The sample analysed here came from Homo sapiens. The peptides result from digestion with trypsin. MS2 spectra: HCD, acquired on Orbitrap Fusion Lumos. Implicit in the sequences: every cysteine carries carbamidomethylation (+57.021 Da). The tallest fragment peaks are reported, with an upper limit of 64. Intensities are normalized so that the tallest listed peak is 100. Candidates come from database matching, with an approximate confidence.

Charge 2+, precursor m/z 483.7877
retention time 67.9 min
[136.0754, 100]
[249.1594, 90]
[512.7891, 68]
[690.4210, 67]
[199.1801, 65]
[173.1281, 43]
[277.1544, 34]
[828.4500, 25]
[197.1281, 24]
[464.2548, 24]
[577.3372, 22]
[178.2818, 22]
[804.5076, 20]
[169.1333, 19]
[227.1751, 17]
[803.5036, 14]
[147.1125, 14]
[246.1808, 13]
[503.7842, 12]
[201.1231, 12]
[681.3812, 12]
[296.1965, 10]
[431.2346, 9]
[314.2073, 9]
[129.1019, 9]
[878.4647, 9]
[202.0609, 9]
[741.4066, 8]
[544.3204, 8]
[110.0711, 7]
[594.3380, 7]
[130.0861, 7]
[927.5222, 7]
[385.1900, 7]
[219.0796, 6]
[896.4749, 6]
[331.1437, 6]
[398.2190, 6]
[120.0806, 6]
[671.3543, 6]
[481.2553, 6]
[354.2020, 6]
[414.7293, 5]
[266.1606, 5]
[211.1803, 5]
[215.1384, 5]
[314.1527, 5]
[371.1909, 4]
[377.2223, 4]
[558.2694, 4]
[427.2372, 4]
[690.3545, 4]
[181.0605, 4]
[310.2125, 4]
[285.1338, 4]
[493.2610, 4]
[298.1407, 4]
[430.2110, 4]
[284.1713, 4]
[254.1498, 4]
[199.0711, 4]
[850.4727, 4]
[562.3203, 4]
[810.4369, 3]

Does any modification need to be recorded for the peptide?
Modifications to report: none.

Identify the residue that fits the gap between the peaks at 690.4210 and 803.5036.
The observed gap, 113.0826, agrees with the residue mass of leucine or isoleucine (L/I), 113.0841.

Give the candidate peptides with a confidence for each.
- YLLLSMVK 99%

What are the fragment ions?
129.1019  y(1)-18
130.0861  y(1)-17
136.0754  Imm-Y
147.1125  y(1)
173.1281  LS-28 internal
199.1801  LL-28 internal
201.1231  LS internal
219.0796  SM internal
227.1751  LL internal
246.1808  y(2)
249.1594  a(2)
277.1544  b(2)
296.1965  LLS-18 internal
314.2073  LLS internal
377.2223  y(3)
431.2346  LSMV internal
464.2548  y(4)
577.3372  y(5)
690.4210  y(6)
803.5036  y(7)

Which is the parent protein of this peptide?
Neurofibromin (NF1, P21359), residues 491 to 498.